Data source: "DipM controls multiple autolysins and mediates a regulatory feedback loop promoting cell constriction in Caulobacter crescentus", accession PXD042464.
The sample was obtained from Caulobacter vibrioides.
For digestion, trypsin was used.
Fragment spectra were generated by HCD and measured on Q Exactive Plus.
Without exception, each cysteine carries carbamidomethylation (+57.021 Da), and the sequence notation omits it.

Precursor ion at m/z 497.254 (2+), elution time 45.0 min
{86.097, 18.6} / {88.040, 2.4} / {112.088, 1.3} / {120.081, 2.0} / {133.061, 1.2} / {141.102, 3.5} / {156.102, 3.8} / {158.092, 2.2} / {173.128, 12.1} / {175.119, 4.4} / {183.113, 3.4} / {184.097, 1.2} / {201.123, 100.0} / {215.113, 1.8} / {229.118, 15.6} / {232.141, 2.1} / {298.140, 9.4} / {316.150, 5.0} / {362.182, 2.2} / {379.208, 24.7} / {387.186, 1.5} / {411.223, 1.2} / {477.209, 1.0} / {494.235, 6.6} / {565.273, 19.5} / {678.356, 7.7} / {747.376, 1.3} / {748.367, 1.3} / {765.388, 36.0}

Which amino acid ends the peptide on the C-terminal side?
It is arginine (R).

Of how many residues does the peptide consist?
The peptide is 9 residues long.

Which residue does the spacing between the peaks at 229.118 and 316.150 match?
The distance between the peaks is 87.032, which fits the residue mass of serine (S), 87.032.

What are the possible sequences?
DISLADFGR
Confidence: confident, 99%

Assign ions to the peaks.
86.097 = immonium L/I | 88.040 = a1 | 112.088 = immonium R-NH3 | 120.081 = immonium F | 158.092 = y1-NH3 | 175.119 = y1 | 201.123 = a2 | 215.113 = y2-NH3 | 229.118 = b2 | 232.141 = y2 | 298.140 = b3-H2O | 316.150 = b3 | 362.182 = y3-NH3 | 379.208 = y3 | 387.186 = internal-SLAD | 411.223 = b4-H2O | 477.209 = y4-NH3 | 494.235 = y4 | 565.273 = y5 | 678.356 = y6 | 747.376 = y7-H2O | 748.367 = y7-NH3 | 765.388 = y7

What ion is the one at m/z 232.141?
The peak at m/z 232.141 comes from y2, that is, the last 2 residues (GR), charge 1+.